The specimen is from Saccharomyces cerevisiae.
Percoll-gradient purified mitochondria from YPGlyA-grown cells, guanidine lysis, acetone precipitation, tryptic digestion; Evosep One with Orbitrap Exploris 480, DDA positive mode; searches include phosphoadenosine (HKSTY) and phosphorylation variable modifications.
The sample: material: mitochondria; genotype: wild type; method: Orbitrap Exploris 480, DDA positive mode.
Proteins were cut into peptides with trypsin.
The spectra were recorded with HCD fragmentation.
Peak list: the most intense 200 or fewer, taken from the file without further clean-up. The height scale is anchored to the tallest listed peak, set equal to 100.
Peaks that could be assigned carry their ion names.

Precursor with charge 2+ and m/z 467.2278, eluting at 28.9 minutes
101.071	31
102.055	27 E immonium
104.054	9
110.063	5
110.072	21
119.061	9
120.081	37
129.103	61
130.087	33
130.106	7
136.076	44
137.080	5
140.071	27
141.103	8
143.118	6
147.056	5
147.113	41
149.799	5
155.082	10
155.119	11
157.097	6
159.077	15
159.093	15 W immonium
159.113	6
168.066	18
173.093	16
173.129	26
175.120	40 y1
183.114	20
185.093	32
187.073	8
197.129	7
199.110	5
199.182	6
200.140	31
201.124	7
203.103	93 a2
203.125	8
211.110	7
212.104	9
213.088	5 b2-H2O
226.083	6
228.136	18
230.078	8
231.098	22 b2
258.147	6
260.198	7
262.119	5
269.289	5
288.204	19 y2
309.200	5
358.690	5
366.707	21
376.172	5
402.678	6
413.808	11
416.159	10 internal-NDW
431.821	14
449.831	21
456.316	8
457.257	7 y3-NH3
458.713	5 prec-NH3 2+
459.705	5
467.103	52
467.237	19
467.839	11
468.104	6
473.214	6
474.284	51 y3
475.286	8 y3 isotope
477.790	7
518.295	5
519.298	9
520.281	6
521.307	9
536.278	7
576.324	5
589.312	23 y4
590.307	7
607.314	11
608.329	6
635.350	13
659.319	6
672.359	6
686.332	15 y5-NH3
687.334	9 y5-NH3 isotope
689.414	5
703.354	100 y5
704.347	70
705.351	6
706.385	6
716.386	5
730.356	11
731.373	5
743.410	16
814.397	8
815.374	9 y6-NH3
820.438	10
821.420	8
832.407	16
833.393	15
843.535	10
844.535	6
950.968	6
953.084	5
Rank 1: TENDWIR
Probability correct: 99%
Molecular formula: C40H60N12O14; Calculated monoisotopic mass: 932.4352 Da; Precursor error: +6.3 ppm; Bond coverage: 5 of 6; Source protein: NADH kinase POS5, mitochondrial (POS5, Q06892); Taxon: Saccharomyces cerevisiae; Order taken from the database: T1-E2